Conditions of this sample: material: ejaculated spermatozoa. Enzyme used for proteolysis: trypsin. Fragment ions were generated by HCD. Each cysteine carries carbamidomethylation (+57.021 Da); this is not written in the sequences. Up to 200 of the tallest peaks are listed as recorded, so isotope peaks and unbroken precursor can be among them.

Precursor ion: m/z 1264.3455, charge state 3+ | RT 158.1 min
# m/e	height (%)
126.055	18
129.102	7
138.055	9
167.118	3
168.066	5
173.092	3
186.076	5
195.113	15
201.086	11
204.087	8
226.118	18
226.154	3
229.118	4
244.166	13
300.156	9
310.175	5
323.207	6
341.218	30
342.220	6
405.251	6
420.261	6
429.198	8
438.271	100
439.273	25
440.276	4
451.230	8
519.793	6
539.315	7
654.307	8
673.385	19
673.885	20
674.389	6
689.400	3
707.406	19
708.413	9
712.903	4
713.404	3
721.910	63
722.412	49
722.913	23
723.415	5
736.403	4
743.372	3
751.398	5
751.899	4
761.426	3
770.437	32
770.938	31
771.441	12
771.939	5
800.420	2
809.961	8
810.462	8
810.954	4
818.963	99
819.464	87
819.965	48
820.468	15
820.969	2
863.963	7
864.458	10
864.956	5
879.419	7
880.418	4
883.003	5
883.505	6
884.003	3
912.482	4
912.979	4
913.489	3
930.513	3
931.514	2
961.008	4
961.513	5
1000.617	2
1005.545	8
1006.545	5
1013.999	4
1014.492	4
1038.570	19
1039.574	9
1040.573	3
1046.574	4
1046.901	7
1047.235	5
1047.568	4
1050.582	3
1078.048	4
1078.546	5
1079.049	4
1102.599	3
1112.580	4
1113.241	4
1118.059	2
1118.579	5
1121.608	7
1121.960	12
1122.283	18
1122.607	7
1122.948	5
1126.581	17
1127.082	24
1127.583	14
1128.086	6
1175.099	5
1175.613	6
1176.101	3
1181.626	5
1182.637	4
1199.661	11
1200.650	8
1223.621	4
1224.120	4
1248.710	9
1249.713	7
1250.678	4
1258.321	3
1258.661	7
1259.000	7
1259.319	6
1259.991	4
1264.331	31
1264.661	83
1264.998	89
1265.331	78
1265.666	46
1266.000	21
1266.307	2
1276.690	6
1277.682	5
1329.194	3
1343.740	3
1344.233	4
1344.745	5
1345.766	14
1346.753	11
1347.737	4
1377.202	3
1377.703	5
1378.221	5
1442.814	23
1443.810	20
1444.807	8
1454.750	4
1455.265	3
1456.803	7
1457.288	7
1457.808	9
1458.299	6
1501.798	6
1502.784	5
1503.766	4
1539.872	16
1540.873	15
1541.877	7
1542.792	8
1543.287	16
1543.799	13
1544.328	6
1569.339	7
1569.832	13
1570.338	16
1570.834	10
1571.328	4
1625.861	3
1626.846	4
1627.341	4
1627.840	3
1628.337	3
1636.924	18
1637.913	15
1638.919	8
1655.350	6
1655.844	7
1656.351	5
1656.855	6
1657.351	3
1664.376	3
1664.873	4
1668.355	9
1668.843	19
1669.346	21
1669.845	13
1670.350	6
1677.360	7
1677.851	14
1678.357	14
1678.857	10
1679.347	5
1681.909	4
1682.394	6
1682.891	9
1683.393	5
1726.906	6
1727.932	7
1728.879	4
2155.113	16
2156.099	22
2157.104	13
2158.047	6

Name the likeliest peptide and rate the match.
AEVEPQPQPEPTPVREEIKPPPPPLPPHPATPPPK - 0.99

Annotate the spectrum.
129.102 -> y1-H2O, 167.118 -> internal-PP-CO, 173.092 -> a2, 195.113 -> internal-PP, 201.086 -> b2, 226.118 -> internal-PQ, 226.154 -> y2-H2O, 229.118 -> internal-EV, 244.166 -> y2, 300.156 -> b3, 323.207 -> y3-H2O, 341.218 -> y3, 342.220 -> y3 isotope, 405.251 -> internal-PPPL, 420.261 -> y4-H2O, 429.198 -> b4, 438.271 -> y4, 439.273 -> y4 isotope, 440.276 -> y4 2nd isotope, 451.230 -> internal-PQPQ, 519.793 -> y10++, 539.315 -> y5, 654.307 -> b6, 673.385 -> y13++, 673.885 -> y13++ isotope, 674.389 -> y13++ 2nd isotope, 689.400 -> y7-H2O, 707.406 -> y7, 708.413 -> y7 isotope, 712.903 -> y14-H2O++, 713.404 -> y14-H2O++ isotope, 721.910 -> y14++, 722.412 -> y14++ isotope, 722.913 -> y14++ 2nd isotope, 723.415 -> y14++ 3rd isotope, 761.426 -> y15-H2O++, 770.437 -> y15++, 770.938 -> y15++ isotope, 771.441 -> y15++ 2nd isotope, 771.939 -> y15++ 3rd isotope, 809.961 -> y16-H2O++, 810.462 -> y16-H2O++ isotope, 818.963 -> y16++, 819.464 -> y16++ isotope, 819.965 -> y16++ 2nd isotope, 820.468 -> y16++ 3rd isotope, 879.419 -> b8, 880.418 -> b8 isotope, 883.003 -> y17++, 883.505 -> y17++ isotope, 884.003 -> y17++ 2nd isotope, 1013.999 -> b18++, 1014.492 -> b18++ isotope, 1038.570 -> y10, 1039.574 -> y10 isotope, 1040.573 -> y10 2nd isotope, 1078.048 -> b19++, 1078.546 -> b19++ isotope, 1079.049 -> b19++ 2nd isotope, 1118.059 -> b20-NH3++, 1126.581 -> b20++, 1127.082 -> b20++ isotope, 1127.583 -> b20++ 2nd isotope, 1128.086 -> b20++ 3rd isotope, 1175.099 -> b21++, 1223.621 -> b22++, 1224.120 -> b22++ isotope, 1248.710 -> y12, 1249.713 -> y12 isotope, 1258.321 -> parent-H2O+++, 1258.661 -> parent-H2O+++ isotope, 1259.000 -> parent-H2O+++ 2nd isotope, 1343.740 -> y25++, 1344.233 -> y25++ isotope, 1344.745 -> y25++ 2nd isotope, 1345.766 -> y13, 1377.202 -> b25++, 1377.703 -> b25++ isotope, 1442.814 -> y14, 1443.810 -> y14 isotope, 1444.807 -> y14 2nd isotope, 1456.803 -> y27++, 1539.872 -> y15, 1540.873 -> y15 isotope, 1541.877 -> y15 2nd isotope, 1542.792 -> b28++, 1543.287 -> b28++ isotope, 1543.799 -> b28++ 2nd isotope, 1569.339 -> y29++, 1569.832 -> y29++ isotope, 1570.338 -> y29++ 2nd isotope, 1570.834 -> y29++ 3rd isotope, 1626.846 -> b30++, 1627.341 -> b30++ isotope, 1627.840 -> b30++ 2nd isotope, 1628.337 -> b30++ 3rd isotope, 1636.924 -> y16, 1668.355 -> b31-H2O++, 1668.843 -> b31-H2O++ isotope, 1669.346 -> b31-H2O++ 2nd isotope, 1669.845 -> b31-H2O++ 3rd isotope, 1677.360 -> b31++, 1677.851 -> b31++ isotope, 1678.357 -> b31++ 2nd isotope, 1678.857 -> b31++ 3rd isotope, 1681.909 -> y31++, 2155.113 -> b19, 2156.099 -> b19 isotope, 2157.104 -> b19 2nd isotope

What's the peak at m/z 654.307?
You are looking at b6 at m/z 654.307, which corresponds to the first 6 residues (AEVEPQ), charge 1+.

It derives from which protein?
Glyceraldehyde-3-phosphate dehydrogenase, testis-specific (GAPDHS, O14556), residues 34 to 68.